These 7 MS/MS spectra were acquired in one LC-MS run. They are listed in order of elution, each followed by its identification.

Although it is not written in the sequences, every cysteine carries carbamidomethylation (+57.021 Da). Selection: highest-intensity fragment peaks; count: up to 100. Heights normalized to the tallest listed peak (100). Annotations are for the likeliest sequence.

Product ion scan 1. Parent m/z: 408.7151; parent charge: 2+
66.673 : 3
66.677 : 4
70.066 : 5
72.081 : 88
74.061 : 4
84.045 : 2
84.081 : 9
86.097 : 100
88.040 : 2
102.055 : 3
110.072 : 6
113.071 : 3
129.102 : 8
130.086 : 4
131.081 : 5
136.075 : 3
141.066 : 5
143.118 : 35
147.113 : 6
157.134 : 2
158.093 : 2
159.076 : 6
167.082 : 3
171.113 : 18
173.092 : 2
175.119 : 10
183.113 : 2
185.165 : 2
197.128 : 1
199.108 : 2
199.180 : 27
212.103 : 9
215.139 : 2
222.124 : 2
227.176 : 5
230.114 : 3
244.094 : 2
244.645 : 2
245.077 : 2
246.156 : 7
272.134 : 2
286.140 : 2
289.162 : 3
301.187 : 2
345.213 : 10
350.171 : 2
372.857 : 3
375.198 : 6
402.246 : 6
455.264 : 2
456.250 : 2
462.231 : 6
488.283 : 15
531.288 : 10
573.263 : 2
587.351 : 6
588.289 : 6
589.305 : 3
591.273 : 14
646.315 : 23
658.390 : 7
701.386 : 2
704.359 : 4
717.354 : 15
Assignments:
* 72.081 = imm. V
* 84.045 = imm. E-18
* 86.097 = imm. L/I
* 88.040 = imm. D
* 102.055 = imm. E
* 143.118 = a(2)
* 158.093 = y(1)-17
* 171.113 = b(2)
* 175.119 = y(1)
* 245.077 = internal DE
* 272.134 = y(2)-17
* 286.140 = b(3)
* 289.162 = y(2)
* 350.171 = y(6)-18^2
* 402.246 = y(3)
* 531.288 = y(4)
* 646.315 = y(5)
* 717.354 = y(6)
Candidate: VADELNR
Chance of being right: 99%
Modifications: none
Precursor error: +2.3 ppm
From protein: Alpha-10 giardin (GL50803_005649, A0A644F7T7)
Order not fixed by the main ion series: none
Probably mixed in: GTAVIEAR [z=2] - b(2) 159.076, b(3) 230.114, y(2) 246.156, y(3) 375.198, y(4) 488.283, y(5) 587.351, y(6) 658.390

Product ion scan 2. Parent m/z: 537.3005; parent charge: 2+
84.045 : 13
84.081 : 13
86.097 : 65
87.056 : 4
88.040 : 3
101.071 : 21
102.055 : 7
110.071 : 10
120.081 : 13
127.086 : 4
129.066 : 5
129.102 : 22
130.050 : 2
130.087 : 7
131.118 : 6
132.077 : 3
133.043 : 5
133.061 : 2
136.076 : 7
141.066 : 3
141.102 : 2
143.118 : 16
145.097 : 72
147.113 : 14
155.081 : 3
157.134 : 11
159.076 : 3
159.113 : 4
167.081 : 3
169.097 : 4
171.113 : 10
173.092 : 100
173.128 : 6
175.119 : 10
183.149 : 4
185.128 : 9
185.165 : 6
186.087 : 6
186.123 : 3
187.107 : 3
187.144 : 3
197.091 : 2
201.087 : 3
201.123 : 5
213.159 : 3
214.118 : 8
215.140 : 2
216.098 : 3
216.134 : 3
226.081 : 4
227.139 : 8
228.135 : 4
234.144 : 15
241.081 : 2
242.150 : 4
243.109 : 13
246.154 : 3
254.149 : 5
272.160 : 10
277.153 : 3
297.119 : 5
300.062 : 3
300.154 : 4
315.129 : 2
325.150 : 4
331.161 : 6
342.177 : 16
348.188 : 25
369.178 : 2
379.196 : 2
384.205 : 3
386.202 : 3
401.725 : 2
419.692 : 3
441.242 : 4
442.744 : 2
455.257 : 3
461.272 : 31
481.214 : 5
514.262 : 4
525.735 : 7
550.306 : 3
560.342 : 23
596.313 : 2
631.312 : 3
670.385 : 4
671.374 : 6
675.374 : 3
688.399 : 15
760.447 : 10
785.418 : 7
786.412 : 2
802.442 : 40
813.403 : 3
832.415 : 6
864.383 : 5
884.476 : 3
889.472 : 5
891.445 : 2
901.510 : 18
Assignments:
* 84.045 = imm. Q-17
* 84.081 = imm. K-17
* 86.097 = imm. L/I
* 87.056 = imm. N
* 101.071 = imm. Q
* 129.102 = y(1)-18
* 130.087 = y(1)-17
* 143.118 = internal AV-28
* 145.097 = a(2)
* 147.113 = y(1)
* 155.081 = b(2)-18
* 171.113 = internal AV
* 173.092 = b(2)
* 185.165 = internal VI-28
* 186.123 = internal VN-28
* 213.159 = internal VI
* 214.118 = internal VN
* 216.134 = y(2)-18
* 228.135 = internal QV
* 234.144 = y(2)
* 243.109 = internal NQ
* 254.149 = b(3)-18
* 272.160 = b(3)
* 331.161 = y(3)-17
* 342.177 = internal VNQ
* 348.188 = y(3)
* 369.178 = b(4)-17
* 386.202 = b(4)
* 401.725 = y(7)^2
* 441.242 = internal VNQV
* 442.744 = y(8)-17^2
* 461.272 = y(4)
* 514.262 = b(5)
* 560.342 = y(5)
* 670.385 = y(6)-18
* 671.374 = y(6)-17
* 688.399 = y(6)
* 785.418 = y(7)-17
* 802.442 = y(7)
* 884.476 = y(8)-17
* 901.510 = y(8)
Candidate: TAVNQVINSK
Chance of being right: 99%
Modifications: none
Precursor error: -1.1 ppm
From protein: Aldehyde-alcohol dehydrogenase (GL50803_0093358, A8B3J7)
Order not fixed by the main ion series: T1-A2

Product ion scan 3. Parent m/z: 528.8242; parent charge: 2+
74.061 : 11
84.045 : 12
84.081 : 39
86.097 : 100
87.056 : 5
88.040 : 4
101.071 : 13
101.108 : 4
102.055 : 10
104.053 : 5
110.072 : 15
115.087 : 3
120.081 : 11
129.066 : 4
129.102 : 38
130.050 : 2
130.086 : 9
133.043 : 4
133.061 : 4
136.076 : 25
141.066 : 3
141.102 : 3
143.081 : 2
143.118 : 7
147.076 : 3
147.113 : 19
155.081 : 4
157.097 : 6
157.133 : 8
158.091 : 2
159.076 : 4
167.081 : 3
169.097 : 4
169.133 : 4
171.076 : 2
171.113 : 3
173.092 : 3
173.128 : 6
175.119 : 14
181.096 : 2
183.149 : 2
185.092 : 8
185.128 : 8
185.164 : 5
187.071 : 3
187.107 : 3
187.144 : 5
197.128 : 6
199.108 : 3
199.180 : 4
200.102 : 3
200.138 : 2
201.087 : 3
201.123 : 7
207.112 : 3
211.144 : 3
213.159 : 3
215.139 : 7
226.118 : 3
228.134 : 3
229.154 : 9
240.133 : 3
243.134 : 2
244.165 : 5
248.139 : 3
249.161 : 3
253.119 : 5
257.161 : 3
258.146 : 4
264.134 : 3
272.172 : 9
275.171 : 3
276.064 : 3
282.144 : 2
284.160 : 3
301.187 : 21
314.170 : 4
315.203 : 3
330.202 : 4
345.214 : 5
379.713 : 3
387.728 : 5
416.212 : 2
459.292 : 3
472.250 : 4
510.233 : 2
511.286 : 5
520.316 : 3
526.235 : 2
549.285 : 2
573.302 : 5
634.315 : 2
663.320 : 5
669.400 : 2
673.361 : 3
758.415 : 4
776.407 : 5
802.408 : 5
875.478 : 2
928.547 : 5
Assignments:
* 84.045 = imm. E-18
* 84.081 = imm. K-17
* 86.097 = imm. L/I
* 87.056 = imm. N
* 101.071 = imm. Q
* 101.108 = a(1)
* 102.055 = imm. E
* 129.102 = y(1)-18
* 130.086 = y(1)-17
* 147.113 = y(1)
* 226.118 = b(2)-17
* 257.161 = y(2)-18
* 258.146 = y(2)-17
* 275.171 = y(2)
* 459.292 = y(4)
* 520.316 = precursor-17^2
* 928.547 = y(8)
Candidate: KNELLALQK
Chance of being right: 99%
Modifications: none
Precursor error: -0.0 ppm
From protein: Lysine--tRNA ligase (GL50803_0016766, A8BEL5)
Order not fixed by the main ion series: N2-L5, A6-L7

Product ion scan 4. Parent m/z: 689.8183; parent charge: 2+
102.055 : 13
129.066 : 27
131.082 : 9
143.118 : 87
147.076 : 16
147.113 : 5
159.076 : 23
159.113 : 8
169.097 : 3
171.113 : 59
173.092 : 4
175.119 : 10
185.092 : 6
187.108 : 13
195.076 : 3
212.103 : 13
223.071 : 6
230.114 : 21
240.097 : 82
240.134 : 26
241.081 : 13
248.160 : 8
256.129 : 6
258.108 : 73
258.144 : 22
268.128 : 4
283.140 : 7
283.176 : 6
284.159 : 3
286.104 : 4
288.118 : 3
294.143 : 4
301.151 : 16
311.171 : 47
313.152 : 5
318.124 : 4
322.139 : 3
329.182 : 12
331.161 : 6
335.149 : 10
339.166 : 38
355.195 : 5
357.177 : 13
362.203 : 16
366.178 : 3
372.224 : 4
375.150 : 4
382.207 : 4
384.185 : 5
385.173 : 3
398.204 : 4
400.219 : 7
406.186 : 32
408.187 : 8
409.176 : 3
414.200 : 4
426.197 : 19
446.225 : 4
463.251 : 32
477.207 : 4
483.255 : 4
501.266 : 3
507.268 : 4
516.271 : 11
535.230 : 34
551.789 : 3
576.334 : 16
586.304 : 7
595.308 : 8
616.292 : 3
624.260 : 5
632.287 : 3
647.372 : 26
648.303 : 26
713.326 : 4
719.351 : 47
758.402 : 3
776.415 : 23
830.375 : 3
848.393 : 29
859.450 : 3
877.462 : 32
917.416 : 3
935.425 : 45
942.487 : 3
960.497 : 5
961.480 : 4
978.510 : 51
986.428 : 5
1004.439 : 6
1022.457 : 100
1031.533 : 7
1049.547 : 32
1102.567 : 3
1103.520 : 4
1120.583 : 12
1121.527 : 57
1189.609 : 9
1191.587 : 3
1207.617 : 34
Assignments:
* 102.055 = a(1)
* 159.113 = internal VS-28
* 169.097 = internal VS-18
* 175.119 = y(1)
* 187.108 = internal VS
* 230.114 = a(2)
* 240.097 = b(2)-18
* 241.081 = b(2)-17
* 258.108 = b(2)
* 288.118 = internal SEA
* 318.124 = y(2)-17
* 329.182 = a(3)
* 335.149 = y(2)
* 339.166 = b(3)-18
* 357.177 = b(3)
* 375.150 = internal SSEA
* 406.186 = y(3)
* 426.197 = b(4)-18
* 535.230 = y(4)
* 616.292 = y(11)-18^2
* 719.351 = y(6)
* 830.375 = y(7)-18
* 848.393 = y(7)
* 917.416 = y(8)-18
* 935.425 = y(8)
* 1004.439 = y(9)-18
* 1022.457 = y(9)
* 1103.520 = y(10)-18
* 1121.527 = y(10)
Candidate: EQVSSEALEACR
Chance of being right: 99%
Modifications: only the fixed ones
Precursor error: +1.9 ppm
From protein: Ribosomal protein L10 (GL50803_0010428, A8BM86)
Order not fixed by the main ion series: E1-Q2, A7-L8
Probably mixed in: AVSAATTEALTNTK [z=2] - y(1) 147.113, b(2) 171.113, y(2) 248.160, b(3) 258.144, y(3) 362.203, b(5) 400.219, y(4) 463.251, b(6) 501.266, y(5) 576.334, y(6) 647.372, y(7) 776.415, y(8) 877.462, y(9) 978.510, y(10) 1049.547, y(11) 1120.583, y(12) 1207.617

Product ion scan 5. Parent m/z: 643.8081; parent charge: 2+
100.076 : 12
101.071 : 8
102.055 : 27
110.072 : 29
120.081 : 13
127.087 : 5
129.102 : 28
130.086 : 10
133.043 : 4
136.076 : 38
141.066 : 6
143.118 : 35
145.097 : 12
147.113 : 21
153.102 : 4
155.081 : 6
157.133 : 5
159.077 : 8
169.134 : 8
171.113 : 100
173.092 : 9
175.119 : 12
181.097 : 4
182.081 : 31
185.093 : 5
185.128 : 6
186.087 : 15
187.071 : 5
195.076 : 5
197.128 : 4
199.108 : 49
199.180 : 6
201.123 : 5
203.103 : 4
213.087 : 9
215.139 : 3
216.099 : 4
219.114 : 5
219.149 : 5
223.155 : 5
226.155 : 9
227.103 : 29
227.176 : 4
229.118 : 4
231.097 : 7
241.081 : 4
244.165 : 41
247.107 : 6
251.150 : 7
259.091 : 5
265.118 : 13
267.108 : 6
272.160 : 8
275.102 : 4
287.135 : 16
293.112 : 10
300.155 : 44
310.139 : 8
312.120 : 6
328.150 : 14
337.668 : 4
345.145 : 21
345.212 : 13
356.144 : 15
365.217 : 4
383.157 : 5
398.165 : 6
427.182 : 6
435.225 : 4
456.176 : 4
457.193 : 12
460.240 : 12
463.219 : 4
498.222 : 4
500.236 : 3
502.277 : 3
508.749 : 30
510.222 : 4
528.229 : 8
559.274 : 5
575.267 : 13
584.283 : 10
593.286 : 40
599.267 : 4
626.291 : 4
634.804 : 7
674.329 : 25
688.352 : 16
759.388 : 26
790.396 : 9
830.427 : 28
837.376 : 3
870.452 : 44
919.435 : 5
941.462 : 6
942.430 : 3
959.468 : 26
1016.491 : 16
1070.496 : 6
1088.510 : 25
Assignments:
* 102.055 = imm. E
* 129.102 = y(1)-18
* 130.086 = y(1)-17
* 147.113 = y(1)
* 157.133 = internal AL-28
* 171.113 = a(2)
* 181.097 = b(2)-18
* 185.128 = internal AL
* 199.108 = b(2)
* 201.123 = internal LD-28
* 226.155 = y(2)-18
* 227.103 = internal PE
* 229.118 = internal LD
* 231.097 = internal EE-28
* 241.081 = internal EE-18
* 244.165 = y(2)
* 259.091 = internal EE
* 300.155 = a(3)
* 310.139 = b(3)-18
* 328.150 = b(3)
* 345.212 = y(3)
* 356.144 = internal PEE
* 427.182 = internal PEEA
* 457.193 = b(4)
* 460.240 = y(4)
* 498.222 = internal PEEAA
* 500.236 = a(5)
* 510.222 = b(5)-18
* 528.229 = b(5)
* 575.267 = y(5)
* 584.283 = y(11)-18^2
* 593.286 = y(11)^2
* 599.267 = b(6)
* 634.804 = precursor-18^2
* 688.352 = y(6)
* 759.388 = y(7)
* 830.427 = y(8)
* 941.462 = y(9)-18
* 959.468 = y(9)
* 1070.496 = y(10)-18
* 1088.510 = y(10)
Candidate: TPEEAALDDTPK
Chance of being right: 99%
Modifications: none
Precursor error: -1.7 ppm
From protein: Uncharacterized protein (GL50803_0016916, A8B9I2)
Order not fixed by the main ion series: none

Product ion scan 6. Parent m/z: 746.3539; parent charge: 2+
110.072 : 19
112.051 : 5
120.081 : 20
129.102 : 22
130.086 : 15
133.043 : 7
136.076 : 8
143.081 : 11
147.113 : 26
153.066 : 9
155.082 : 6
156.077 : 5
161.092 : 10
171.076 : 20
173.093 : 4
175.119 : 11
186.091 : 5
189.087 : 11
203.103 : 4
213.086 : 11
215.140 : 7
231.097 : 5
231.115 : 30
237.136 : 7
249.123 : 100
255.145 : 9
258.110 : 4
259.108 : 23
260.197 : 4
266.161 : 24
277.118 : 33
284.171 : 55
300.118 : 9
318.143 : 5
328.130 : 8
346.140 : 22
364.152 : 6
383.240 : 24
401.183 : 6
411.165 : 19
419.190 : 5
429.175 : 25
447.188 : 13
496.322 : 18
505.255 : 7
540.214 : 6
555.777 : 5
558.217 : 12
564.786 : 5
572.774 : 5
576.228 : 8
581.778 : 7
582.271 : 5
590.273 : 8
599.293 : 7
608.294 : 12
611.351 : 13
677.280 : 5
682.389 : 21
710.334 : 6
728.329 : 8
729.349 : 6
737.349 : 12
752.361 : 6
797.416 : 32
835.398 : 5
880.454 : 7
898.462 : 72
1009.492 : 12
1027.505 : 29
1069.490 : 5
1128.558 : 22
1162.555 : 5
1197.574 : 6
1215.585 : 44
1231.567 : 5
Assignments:
* 110.072 = imm. H
* 120.081 = imm. F
* 129.102 = y(1)-18
* 130.086 = y(1)-17
* 147.113 = y(1)
* 161.092 = internal ST-28
* 171.076 = internal ST-18
* 189.087 = internal ST
* 203.103 = internal TE-28
* 213.086 = internal TE-18
* 231.097 = internal TE
* 237.136 = internal VH
* 249.123 = a(2)
* 259.108 = b(2)-18
* 266.161 = y(2)-18
* 277.118 = b(2)
* 284.171 = y(2)
* 346.140 = b(3)-18
* 364.152 = b(3)
* 383.240 = y(3)
* 447.188 = b(4)-18
* 496.322 = y(4)
* 505.255 = y(9)-18^2
* 555.777 = y(10)-18^2
* 576.228 = b(5)-18
* 599.293 = y(11)-18^2
* 608.294 = y(11)^2
* 611.351 = y(5)
* 677.280 = b(6)-18
* 682.389 = y(6)
* 737.349 = precursor-18^2
* 797.416 = y(7)
* 880.454 = y(8)-18
* 898.462 = y(8)
* 1009.492 = y(9)-18
* 1027.505 = y(9)
* 1128.558 = y(10)
* 1197.574 = y(11)-18
* 1215.585 = y(11)
Candidate: EFSTETDADIVHK
Chance of being right: 99%
Modifications: none
Precursor error: +2.9 ppm
From protein: Eukaryotic translation initiation factor 1A (GL50803_008708, A8BAD9)
Order not fixed by the main ion series: E1-F2

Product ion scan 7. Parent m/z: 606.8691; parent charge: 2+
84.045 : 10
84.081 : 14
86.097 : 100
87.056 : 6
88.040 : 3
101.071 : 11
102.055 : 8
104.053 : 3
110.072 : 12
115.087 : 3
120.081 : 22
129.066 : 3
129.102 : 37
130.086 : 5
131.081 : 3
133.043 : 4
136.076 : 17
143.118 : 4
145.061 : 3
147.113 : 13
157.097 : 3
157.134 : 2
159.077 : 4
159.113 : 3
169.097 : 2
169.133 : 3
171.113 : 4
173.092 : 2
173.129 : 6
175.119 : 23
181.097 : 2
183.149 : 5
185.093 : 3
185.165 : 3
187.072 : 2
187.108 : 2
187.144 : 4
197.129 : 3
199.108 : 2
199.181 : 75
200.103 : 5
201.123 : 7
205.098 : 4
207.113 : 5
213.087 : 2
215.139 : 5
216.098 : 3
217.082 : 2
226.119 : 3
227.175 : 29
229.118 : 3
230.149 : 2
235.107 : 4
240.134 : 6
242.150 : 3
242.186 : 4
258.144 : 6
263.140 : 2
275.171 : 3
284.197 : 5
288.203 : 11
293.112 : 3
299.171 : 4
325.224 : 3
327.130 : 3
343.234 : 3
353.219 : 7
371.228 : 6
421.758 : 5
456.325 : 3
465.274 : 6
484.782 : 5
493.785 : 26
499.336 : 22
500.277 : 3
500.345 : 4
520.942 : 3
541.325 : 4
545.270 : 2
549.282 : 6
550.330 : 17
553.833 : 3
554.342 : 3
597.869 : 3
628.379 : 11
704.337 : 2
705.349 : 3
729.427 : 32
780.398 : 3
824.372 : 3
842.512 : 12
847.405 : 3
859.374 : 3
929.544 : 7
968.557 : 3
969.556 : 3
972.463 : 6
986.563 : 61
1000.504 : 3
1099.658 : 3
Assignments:
* 84.045 = imm. E-18
* 84.081 = imm. K-17
* 86.097 = imm. L/I
* 102.055 = imm. E
* 143.118 = internal LG-28
* 145.061 = internal GS
* 169.133 = internal PV-28
* 171.113 = internal LG
* 173.129 = internal SL-28
* 175.119 = y(1)
* 187.144 = internal LT-28
* 197.129 = internal PV
* 199.181 = a(2)
* 201.123 = internal SL
* 215.139 = internal LT
* 227.175 = b(2)
* 240.134 = internal LGS-18
* 258.144 = internal LGS
* 284.197 = b(3)
* 325.224 = internal PVK
* 343.234 = a(4)
* 353.219 = b(4)-18
* 371.228 = b(4)
* 421.758 = y(7)^2
* 465.274 = y(8)^2
* 484.782 = y(9)-18^2
* 493.785 = y(9)^2
* 499.336 = y(4)
* 541.325 = y(10)-18^2
* 550.330 = y(10)^2
* 597.869 = precursor-18^2
* 628.379 = y(5)
* 729.427 = y(6)
* 842.512 = y(7)
* 929.544 = y(8)
* 968.557 = y(9)-18
* 969.556 = y(9)-18 13C
* 986.563 = y(9)
* 1099.658 = y(10)
Candidate: LLGSLTEPVKR
Chance of being right: 99%
Modifications: none
Precursor error: -0.1 ppm
From protein: Trophozoite antigen GTA-2 (GL50803_0015427, A0A644F2V1)
Order not fixed by the main ion series: P8-K10

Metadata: Sample origin: Giardia lamblia ATCC 50803. Proteomic comparison of two UV-mutagenesis-derived, in vitro selected metronidazole-resistant Giardia intestinalis lines (M1, M2) and a spontaneous sensitive revertant (M1NR) with their parental line WB-C6, to find changes underlying metronidazole resistance. Four replicates per line were grown without metronidazole; M1 was also grown with 20 µM metronidazole. Recorded for this sample: material: trophozoite cells; medium: TYI-S-33; strain: WB-C6; genotype: parental, metronidazole sensitive. Cleaved with trypsin. The spectra come from Q Exactive Plus, and fragmentation was by HCD.